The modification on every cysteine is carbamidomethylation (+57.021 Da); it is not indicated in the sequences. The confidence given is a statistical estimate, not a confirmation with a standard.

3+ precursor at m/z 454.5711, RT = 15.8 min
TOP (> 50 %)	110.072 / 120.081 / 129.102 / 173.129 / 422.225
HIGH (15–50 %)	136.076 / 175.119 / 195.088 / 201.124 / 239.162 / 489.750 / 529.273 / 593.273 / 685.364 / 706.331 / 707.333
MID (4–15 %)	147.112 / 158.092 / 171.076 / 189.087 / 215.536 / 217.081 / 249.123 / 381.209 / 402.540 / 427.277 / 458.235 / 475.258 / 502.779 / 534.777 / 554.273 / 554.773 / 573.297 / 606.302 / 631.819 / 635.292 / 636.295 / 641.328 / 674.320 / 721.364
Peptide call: VGHSFIKAEM(ox)AR - strong, 90%
PTMs: oxidation on M10
Molecular formula: C59H96N18O17S
Bond coverage: 6 of 11
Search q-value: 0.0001
Taxon: Frankia alni
Measured neutral mass: 1360.691 Da
Annotated peaks: {"175.12": "y1 +R", "593.27": "y5", "721.36": "y6 +K", "534.78": "y9²⁺ +SFI", "402.54": "y10³⁺ +H", "631.82": "y11²⁺ +G", "158.09": "y1-NH3", "458.24": "y4-CH4SO", "529.27": "y5-CH4SO", "502.78": "y9-CH4SO²⁺", "129.10": "a2", "110.07": "H immonium", "120.08": "F immonium"}

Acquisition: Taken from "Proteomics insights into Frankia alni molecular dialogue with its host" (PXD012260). Species sampled: Frankia alni ACN14a. Experimental condition: strain: ACN14a. The proteins were cleaved with trypsin. Analysis was carried out on Q Exactive.